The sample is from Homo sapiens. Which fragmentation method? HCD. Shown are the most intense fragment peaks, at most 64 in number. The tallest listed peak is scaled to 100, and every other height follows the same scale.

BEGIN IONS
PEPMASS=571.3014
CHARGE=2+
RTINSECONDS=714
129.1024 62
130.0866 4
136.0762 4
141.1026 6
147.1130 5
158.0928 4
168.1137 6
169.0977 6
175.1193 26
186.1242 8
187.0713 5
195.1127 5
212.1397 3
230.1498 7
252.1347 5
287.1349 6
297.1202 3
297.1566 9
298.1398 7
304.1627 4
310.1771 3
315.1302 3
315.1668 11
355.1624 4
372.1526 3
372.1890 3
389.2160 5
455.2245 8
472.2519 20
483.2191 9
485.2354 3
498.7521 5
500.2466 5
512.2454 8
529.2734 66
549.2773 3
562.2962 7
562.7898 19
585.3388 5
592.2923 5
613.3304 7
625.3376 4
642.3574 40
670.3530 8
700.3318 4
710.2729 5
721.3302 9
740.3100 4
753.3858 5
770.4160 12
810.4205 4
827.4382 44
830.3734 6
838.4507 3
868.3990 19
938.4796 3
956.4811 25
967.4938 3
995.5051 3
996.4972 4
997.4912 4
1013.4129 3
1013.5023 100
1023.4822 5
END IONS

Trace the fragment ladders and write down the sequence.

The 2+ precursor at m/z 571.3014 corresponds to a neutral mass of 1140.588 Da.

From a start of water plus a proton (19.018), the y ions read from the C-terminal end:
y1 175.1193: +156.1015 = R
y2 304.1627: +129.0434 = E
y4 472.2519: +168.0892 = a mass that would fit A + P
y5 529.2734: +57.0215 = G
y6 642.3574: +113.0840 = L/I
y7 770.4160: +128.0586 = Q
y8 827.4382: +57.0222 = G
y9 956.4811: +129.0429 = E
y10 1013.5023: +57.0212 = G
Whole peptide (MH+) minus the last y ion: 128.09 = K

b ladder as read from the N-terminus, with a proton (1.007) as the base:
b2 186.1242: +185.1169 = a mass that would fit G + K
b3 315.1668: +129.0426 = E
b4 372.1890: +57.0222 = G
b5 500.2466: +128.0576 = Q
b6 613.3304: +113.0838 = L/I
b7 670.3530: +57.0226 = G
b9 838.4507: +168.0977 = a mass that would fit A + P
b10 967.4938: +129.0431 = E
The last b ion falls 156.09 short of MH+ minus water, which corresponds to R

From these steps alone: KGEGQLG[168.0977]ER. Mass does not tell L from I, so L stands for either.

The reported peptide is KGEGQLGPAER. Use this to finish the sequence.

The gap of 168.0977 is PA, calculated 168.090.
The peptide's calculated mass is 1140.589 Da.

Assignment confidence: 99%
Annotation: 158.09 [y1-NH3] | 168.11 [b2-H2O] | 169.10 [b2-NH3] | 175.12 [y1] | 186.12 [b2] | 187.07 [int(GE)] | 287.13 [y2-NH3] | 297.12 [int(EGQ-H2O)] | 297.16 [b3-H2O] | 298.14 [b3-NH3] | 304.16 [y2] | 315.13 [int(EGQ)] | 315.17 [b3] | 355.16 [b4-NH3] | 372.15 [int(GEGQ)] | 372.19 [b4] | 455.22 [y4-NH3] | 472.25 [y4] | 483.22 [b5-NH3] | 500.25 [b5] | 512.25 [y5-NH3] | 529.27 [y5] | 562.30 [prec-H2O²⁺] | 562.79 [prec-NH3²⁺] | 585.34 [a6] | 613.33 [b6] | 625.34 [y6-NH3] | 642.36 [y6] | 670.35 [b7] | 753.39 [y7-NH3] | 770.42 [y7] | 827.44 [y8] | 838.45 [b9] | 956.48 [y9] | 967.49 [b10] | 1013.50 [y10]